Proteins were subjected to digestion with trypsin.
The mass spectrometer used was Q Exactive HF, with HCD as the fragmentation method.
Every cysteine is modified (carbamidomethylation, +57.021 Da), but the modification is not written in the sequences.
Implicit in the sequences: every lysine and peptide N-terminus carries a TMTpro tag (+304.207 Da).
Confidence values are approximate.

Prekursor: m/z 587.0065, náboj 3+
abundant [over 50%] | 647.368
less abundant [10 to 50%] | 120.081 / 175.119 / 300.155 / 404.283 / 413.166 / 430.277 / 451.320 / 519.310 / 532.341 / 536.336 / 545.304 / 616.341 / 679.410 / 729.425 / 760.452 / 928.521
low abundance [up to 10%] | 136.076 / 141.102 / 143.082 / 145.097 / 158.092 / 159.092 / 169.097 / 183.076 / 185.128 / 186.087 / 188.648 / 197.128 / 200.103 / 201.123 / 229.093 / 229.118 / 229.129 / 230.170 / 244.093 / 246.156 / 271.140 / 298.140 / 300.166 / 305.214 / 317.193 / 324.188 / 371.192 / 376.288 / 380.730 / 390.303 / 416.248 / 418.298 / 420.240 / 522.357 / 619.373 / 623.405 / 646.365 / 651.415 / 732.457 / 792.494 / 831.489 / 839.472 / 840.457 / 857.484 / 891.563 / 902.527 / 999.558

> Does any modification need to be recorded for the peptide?
No modifications to list.

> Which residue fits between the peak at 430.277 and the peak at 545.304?
The peaks are 115.027 apart, matching aspartate (D) with residue mass 115.027.

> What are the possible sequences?
VDQLAAQLADLAAR
Conf.: 99%

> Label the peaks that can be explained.
- y1, 175.119
- y2, 246.156
- y3, 317.193
- y4, 430.277
- y5, 545.304
- y6, 616.341
- y7, 729.425
- y8, 857.484
- y9, 928.521
- y10, 999.558
- b1, 404.283
- b2, 519.310
- b3, 647.368
- b4, 760.452
- b5, 831.489
- b6, 902.527
- y1-NH3, 158.092
- y2-NH3, 229.129
- y3-NH3, 300.166
- y8-H2O, 839.472
- y8-NH3, 840.457
- y8-H2O++, 420.240
- a1, 376.288
- a3, 619.373
- a4, 732.457
- internal AA, 143.082
- internal LA, 185.128
- internal AQ, 200.103
- internal DL-CO, 201.123
- internal DL, 229.118
- internal DQ, 244.093
- internal AAQ, 271.140
- internal LAD, 300.155
- internal ADLA, 371.192
- tag ion, 305.214

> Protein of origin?
Vinculin (Vcl, P85972), residues 548 to 561.

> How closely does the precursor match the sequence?
Compared with the calculated m/z (587.0060), the error amounts to +0.9 ppm.

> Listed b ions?
b1, b2, b3, b4, b5 and b6.

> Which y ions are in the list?
y1, y2, y3, y4, y5, y6, y7, y8, y9 and y10.